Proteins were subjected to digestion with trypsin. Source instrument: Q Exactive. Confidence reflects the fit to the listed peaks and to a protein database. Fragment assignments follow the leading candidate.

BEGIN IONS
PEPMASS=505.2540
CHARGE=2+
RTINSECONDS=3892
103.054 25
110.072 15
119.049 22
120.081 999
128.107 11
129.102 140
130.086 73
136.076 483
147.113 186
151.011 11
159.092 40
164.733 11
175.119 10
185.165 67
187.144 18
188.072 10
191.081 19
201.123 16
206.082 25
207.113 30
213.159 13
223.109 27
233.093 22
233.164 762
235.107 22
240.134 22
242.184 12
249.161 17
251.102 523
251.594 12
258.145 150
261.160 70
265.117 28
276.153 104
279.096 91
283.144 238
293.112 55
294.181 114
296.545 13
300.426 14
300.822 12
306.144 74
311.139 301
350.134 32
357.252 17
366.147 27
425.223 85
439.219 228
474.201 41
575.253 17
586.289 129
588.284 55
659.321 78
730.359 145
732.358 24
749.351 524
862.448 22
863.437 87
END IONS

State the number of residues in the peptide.
The peptide has 7 residues.

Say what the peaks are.
m/z 120.081: F immonium
m/z 129.102: y1-H2O
m/z 130.086: y1-NH3
m/z 136.076: Y immonium
m/z 147.113: y1
m/z 233.164: a2
m/z 258.145: y2-H2O
m/z 261.160: b2
m/z 265.117: int. YE-CO
m/z 276.153: y2
m/z 283.144: int. YF-CO
m/z 293.112: int. YE
m/z 311.139: int. YF
m/z 439.219: y3
m/z 474.201: int. YFY
m/z 586.289: y4
m/z 749.351: y5

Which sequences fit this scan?
FIYFYEK
Estimated confidence: high

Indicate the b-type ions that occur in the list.
b2.